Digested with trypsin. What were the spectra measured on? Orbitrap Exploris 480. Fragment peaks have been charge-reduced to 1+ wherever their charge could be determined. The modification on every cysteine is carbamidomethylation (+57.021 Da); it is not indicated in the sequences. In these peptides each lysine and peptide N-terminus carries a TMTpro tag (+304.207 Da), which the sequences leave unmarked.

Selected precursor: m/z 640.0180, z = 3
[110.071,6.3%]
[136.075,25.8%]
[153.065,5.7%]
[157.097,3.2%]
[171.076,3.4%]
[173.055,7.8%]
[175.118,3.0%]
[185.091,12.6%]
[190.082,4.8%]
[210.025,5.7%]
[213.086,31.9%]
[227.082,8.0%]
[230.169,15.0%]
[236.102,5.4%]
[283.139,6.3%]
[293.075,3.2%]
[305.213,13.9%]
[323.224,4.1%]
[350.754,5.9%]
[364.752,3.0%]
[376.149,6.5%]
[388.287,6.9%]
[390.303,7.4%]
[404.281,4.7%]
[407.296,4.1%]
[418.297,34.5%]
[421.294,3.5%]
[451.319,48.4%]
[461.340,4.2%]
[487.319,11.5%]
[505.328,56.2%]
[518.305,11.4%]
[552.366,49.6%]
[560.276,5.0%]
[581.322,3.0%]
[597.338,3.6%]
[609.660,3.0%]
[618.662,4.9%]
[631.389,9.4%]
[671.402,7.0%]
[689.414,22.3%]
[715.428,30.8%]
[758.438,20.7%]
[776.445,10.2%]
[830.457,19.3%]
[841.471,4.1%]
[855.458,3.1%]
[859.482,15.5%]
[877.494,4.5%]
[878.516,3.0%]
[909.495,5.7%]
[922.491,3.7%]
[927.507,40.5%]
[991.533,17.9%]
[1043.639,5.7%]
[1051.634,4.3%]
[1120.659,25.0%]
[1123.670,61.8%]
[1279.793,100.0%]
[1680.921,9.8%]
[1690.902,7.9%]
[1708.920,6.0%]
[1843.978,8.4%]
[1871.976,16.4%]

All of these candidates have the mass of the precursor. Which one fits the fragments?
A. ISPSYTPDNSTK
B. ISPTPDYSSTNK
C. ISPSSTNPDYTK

The answer is C. b and y ions matched to peaks: 5 for A, 3 for B and 11 for C.

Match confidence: almost certain, 99%
Peak labels:
451.319	y1 +K
552.366	y2 +T
715.428	y3 +Y
830.457	y4 +D
927.507	y5 +P
418.297	b1 +I
505.328	b2 +S
689.414	b4 +PS
776.445	b5 +S
877.494	b6 +T
991.533	b7 +N
909.495	y5-H2O
487.319	b2-H2O
671.402	b4-H2O
758.438	b5-H2O
859.482	b6-H2O
390.303	a1
157.097	internal SP-CO
185.091	internal SP
213.086	internal PD
376.149	internal PDY
136.075	imm Y
305.213	tag ion